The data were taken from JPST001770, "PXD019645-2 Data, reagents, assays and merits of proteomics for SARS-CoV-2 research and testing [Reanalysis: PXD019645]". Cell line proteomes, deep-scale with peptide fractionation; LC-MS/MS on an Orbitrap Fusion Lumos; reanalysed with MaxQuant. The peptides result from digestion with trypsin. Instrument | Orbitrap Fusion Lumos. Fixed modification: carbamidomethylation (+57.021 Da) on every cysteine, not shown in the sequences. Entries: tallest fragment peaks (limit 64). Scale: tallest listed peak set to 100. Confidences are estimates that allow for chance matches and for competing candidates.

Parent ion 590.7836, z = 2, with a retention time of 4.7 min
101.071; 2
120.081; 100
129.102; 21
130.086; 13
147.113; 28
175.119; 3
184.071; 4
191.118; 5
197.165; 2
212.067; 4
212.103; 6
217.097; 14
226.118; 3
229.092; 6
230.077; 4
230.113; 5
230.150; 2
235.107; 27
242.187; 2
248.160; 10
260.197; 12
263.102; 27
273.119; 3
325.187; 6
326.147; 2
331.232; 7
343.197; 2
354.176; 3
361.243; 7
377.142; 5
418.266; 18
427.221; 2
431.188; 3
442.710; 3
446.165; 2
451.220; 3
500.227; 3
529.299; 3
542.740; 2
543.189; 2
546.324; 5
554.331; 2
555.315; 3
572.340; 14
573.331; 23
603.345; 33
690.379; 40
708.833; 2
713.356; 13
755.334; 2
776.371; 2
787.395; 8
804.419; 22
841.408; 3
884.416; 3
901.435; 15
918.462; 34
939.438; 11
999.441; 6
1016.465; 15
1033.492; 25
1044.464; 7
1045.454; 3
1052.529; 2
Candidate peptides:
- FDNNSGQSAIK 99%
Modifications: none
Calculated mass: 1179.5520 Da
Error: +0.5 ppm
Cleavages seen: 10 of 10
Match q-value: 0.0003
Order not fixed by the main ion series: none
Annotation:
101.071; 2 (Q immonium)
120.081; 100 (F immonium)
129.102; 21 (y1-H2O+)
130.086; 13 (y1-NH3+)
147.113; 28 (y1+)
175.119; 3 (none)
184.071; 4 (none)
191.118; 5 (none)
197.165; 2 (none)
212.067; 4 (none)
212.103; 6 (none)
217.097; 14 (none)
226.118; 3 (none)
229.092; 6 (internal-NN)
230.077; 4 (internal-DN)
230.113; 5 (none)
230.150; 2 (none)
235.107; 27 (a2+)
242.187; 2 (y2-H2O+)
248.160; 10 (none)
260.197; 12 (y2+)
263.102; 27 (b2+)
273.119; 3 (internal-SGQ)
325.187; 6 (none)
326.147; 2 (none)
331.232; 7 (y3+)
343.197; 2 (none)
354.176; 3 (none)
361.243; 7 (none)
377.142; 5 (b3+)
418.266; 18 (y4+)
427.221; 2 (none)
431.188; 3 (none)
442.710; 3 (none)
446.165; 2 (none)
451.220; 3 (y9-NH3++)
500.227; 3 (none)
529.299; 3 (y5-NH3+)
542.740; 2 (none)
543.189; 2 (none)
546.324; 5 (y5+)
554.331; 2 (none)
555.315; 3 (none)
572.340; 14 (none)
573.331; 23 (none)
603.345; 33 (y6+)
690.379; 40 (y7+)
708.833; 2 (none)
713.356; 13 (none)
755.334; 2 (none)
776.371; 2 (none)
787.395; 8 (y8-NH3+)
804.419; 22 (y8+)
841.408; 3 (none)
884.416; 3 (none)
901.435; 15 (y9-NH3+)
918.462; 34 (y9+)
939.438; 11 (none)
999.441; 6 (none)
1016.465; 15 (y10-NH3+)
1033.492; 25 (y10+)
1044.464; 7 (none)
1045.454; 3 (none)
1052.529; 2 (none)